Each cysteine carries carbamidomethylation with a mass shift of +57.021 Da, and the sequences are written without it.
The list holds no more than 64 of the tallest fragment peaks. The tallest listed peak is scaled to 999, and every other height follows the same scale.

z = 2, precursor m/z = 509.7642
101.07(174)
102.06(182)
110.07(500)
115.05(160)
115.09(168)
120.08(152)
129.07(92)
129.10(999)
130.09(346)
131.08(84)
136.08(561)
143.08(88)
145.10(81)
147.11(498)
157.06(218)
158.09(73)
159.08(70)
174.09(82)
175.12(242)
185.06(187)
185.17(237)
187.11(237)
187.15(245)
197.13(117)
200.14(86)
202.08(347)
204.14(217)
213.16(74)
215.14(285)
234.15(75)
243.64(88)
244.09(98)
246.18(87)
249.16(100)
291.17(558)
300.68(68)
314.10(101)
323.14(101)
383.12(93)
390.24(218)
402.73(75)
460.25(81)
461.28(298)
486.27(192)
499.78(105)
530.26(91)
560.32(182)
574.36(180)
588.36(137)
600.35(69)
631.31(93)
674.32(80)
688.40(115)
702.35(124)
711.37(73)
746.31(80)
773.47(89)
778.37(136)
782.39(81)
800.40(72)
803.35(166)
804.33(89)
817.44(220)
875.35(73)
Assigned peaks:
y1: 147.11
y2: 204.14
y3: 291.17
y4: 390.24
y5: 461.28
y6: 574.36
y7: 688.40
b2: 202.08
y1-H2O: 129.10
y1-NH3: 130.09
y2-NH3: 187.11
b2-NH3: 185.06
b3-NH3: 314.10
a2: 174.09
imm. E: 102.06
Ranking:
- SNENLAVSGK (99%)
Formula: C41H71N13O17
Calculated mass: 1017.5091 Da
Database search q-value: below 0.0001
From protein: E3 ubiquitin-protein ligase (RSP5, Q59Y21)
Organism: Candida albicans
Residues the ladder does not order: S1-N2

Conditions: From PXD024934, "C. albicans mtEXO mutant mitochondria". Species: Candida albicans. Sample conditions: material: isolated mitochondria; extract: FASP trypsin digest. The protease here was trypsin. Acquisition details: instrument LTQ Orbitrap Elite, fragmentation HCD.